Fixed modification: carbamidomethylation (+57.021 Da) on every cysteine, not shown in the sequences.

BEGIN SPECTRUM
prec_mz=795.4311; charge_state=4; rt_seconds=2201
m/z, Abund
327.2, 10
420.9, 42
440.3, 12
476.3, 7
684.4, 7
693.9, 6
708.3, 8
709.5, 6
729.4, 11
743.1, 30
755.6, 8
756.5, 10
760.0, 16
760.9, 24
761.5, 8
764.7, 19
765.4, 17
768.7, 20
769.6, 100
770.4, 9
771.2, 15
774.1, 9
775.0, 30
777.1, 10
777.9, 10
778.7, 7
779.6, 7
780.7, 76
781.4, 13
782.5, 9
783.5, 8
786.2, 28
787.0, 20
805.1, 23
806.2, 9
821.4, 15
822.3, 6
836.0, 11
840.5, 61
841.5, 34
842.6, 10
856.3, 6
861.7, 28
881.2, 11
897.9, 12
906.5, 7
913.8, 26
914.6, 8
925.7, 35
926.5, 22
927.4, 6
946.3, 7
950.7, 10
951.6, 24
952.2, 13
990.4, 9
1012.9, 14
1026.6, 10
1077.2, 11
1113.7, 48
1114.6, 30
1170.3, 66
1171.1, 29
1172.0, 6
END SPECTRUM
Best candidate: AAAIITEEGGLSSEGAIAGLHYNIPVIVGVEK, fairly confident
Modified residues: none; Elemental formula: C142H232N36O46; Calculated mass: 3177.6921 Da; Precursor mass error: +1.0 ppm; Explained intensity: 48%; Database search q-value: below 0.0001; Measured neutral mass: 3177.695 Da; Order taken from the database: A1-I4, T6-G9, G10-L11, G19-L20, H21-I24, P25-K32
Peak identities: 327.2: b4 | 420.9: y8++ | 440.3: b5 | 684.4: y12++ | 693.9: b15++ | 729.4: b16++ | 769.6: y14++ | 777.1: b17-H2O++ | 781.4: b8-H2O | 786.2: b17++ | 805.1: y15++ | 821.4: b18++ | 840.5: y8 | 841.5: y8 13C | 856.3: b9 | 861.7: y16++ | 906.5: b20++ | 925.7: y18++ | 990.4: y19++ | 1026.6: b11 | 1077.2: y21++ | 1113.7: b12 or b23++ | 1170.3: b24++

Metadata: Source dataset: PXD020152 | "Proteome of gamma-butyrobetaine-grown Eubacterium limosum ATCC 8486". Organism: Eubacterium limosum. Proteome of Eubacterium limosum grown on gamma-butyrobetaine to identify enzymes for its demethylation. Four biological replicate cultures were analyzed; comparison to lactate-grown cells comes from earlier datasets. Sample details: strain: ATCC 8486; genome: CP019962.1; material: cells; treatment: gamma-butyrobetaine as growth substrate; dose: 50 mM; medium: defined anaerobic low salt medium. The proteins underwent trypsin digestion. For these measurements the instrument was Orbitrap Fusion. Expect fragment mass errors of up to 0.5 m/z.